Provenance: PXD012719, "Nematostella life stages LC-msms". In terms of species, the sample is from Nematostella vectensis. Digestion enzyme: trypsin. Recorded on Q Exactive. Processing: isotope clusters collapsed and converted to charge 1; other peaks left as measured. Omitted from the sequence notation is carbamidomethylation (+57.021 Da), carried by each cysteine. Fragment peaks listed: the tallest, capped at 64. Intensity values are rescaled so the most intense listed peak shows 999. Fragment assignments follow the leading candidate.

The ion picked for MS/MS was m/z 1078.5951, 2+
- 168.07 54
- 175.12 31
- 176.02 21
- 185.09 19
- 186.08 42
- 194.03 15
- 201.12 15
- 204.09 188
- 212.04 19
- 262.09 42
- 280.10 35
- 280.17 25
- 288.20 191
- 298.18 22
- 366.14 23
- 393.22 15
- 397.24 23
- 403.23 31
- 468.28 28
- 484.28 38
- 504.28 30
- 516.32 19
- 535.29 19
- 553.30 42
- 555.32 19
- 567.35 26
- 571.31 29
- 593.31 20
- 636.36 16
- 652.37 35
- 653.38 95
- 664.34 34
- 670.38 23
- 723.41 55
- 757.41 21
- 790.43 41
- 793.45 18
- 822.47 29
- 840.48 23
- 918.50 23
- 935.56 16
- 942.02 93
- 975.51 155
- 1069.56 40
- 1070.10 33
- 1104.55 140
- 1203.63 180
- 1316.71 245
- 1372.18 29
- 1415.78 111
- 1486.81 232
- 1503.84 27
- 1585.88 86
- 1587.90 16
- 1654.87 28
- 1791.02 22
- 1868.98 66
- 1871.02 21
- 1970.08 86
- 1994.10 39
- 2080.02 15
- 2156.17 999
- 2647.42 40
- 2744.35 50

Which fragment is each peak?
y1 +R: 175.12
y2 +L: 288.20
y3 +D: 403.23
y4 +L: 516.32
y5 +H: 653.38
y6 +H: 790.43
y8 +GA: 918.50
y9 +G: 975.51
y10 +E: 1104.55
y11 +V: 1203.63
y12 +L: 1316.71
y13 +V: 1415.78
y14 +A: 1486.81
y15 +V: 1585.88
y15^2+: 793.45
y18^2+ +PSL: 942.02
y19 +S: 1970.08
b6: 571.31
b7 +V: 670.38
b9 +AV: 840.48
b19: 1868.98
y11-H2O^2+: 593.31
b6-H2O: 553.30
b7-H2O: 652.37
b8-H2O: 723.41
b9-H2O: 822.47
b10-H2O: 935.56
precursor-NH3^2+: 1070.10
precursor: 2156.17
SP internal: 185.09
SL internal: 201.12
PSL-H2O internal: 280.17
PSL internal: 298.18
PSLV internal: 397.24
PSLVA internal: 468.28
PSLVAV internal: 567.35

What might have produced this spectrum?
SVSPSLVAVLVEGGAHHLDLR (very strong)

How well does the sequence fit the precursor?
Expected m/z 1078.5948; deviation +0.3 ppm.

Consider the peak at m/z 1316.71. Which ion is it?
The peak at m/z 1316.71 is assigned to y12, which represents the last 12 residues (LVEGGAHHLDLR), charge 1+.

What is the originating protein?
Dipeptidyl peptidase 2 (NEMVEDRAFT_v1g84126, A7RK54), residues 400 to 420.